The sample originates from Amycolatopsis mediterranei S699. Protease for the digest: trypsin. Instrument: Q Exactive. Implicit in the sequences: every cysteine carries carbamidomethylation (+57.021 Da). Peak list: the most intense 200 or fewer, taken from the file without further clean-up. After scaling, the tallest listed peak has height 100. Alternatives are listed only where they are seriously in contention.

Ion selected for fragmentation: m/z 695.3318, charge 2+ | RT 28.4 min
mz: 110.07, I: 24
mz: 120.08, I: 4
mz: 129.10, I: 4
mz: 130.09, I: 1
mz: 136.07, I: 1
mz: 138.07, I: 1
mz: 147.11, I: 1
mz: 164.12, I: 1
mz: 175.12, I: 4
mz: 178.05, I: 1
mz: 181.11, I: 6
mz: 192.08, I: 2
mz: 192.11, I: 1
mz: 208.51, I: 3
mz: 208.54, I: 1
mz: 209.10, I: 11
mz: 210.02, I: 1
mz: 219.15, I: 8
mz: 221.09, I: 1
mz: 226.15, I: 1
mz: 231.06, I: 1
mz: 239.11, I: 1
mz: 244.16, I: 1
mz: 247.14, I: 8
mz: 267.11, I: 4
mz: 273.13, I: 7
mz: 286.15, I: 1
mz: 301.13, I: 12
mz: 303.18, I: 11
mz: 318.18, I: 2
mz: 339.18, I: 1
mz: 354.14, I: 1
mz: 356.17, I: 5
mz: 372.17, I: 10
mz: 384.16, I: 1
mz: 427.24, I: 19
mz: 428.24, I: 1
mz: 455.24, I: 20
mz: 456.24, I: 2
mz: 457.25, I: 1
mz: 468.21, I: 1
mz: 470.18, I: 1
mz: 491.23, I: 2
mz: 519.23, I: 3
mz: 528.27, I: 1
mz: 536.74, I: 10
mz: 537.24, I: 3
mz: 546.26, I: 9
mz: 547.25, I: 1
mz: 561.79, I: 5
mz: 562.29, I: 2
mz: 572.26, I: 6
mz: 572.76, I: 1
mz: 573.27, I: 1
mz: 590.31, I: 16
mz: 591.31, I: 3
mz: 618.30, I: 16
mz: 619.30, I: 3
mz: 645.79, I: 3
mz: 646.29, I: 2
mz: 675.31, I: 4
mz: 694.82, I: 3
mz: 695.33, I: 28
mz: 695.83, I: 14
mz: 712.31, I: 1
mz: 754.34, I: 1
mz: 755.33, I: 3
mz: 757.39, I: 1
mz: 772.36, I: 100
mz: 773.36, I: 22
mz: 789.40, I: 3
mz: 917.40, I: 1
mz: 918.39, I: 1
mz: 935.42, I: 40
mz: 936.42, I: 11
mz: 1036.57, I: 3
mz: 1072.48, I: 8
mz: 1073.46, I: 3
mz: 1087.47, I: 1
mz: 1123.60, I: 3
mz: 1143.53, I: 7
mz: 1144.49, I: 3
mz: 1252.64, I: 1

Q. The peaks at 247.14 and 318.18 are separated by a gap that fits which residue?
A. The two peaks differ by 71.04; this matches alanine (A), residue mass 71.04.

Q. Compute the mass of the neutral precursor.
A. The expression (m/z − 1.00728) × 2 evaluates to 1388.649 Da.

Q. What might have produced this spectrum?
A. VFAHYPEGGEQR
Estimated confidence: firm

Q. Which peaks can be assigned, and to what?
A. 110.07 = imm. H; 120.08 = imm. F; 136.07 = imm. Y; 175.12 = y1; 181.11 = int(AH-CO); 209.10 = int(AH); 219.15 = a2; 247.14 = b2; 273.13 = int(HY-CO); 286.15 = y2-NH3; 301.13 = int(HY); 303.18 = y2; 318.18 = b3; 356.17 = int(FAH); 372.17 = int(AHY); 427.24 = a4; 428.24 = a4+i; 455.24 = b4; 536.74 = y9²⁺; 546.26 = y5; 572.26 = y10²⁺; 572.76 = y10²⁺+i; 590.31 = a5; 591.31 = a5+i; 618.30 = b5; 645.79 = y11²⁺; 646.29 = y11²⁺+i; 675.31 = y6; 695.33 = prec²⁺; 695.83 = prec²⁺+i; 754.34 = y7-H2O; 755.33 = y7-NH3; 772.36 = y7; 773.36 = y7+i; 917.40 = y8-H2O; 918.39 = y8-NH3; 935.42 = y8; 936.42 = y8+i; 1072.48 = y9; 1087.47 = b10; 1143.53 = y10

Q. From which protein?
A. Tryptophan 2,3-dioxygenase (kynA, A0A9R0P3N4), residues 133 to 144.

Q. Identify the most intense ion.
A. m/z 772.36 is labelled y7, which refers to the last 7 residues (PEGGEQR), charge 1+.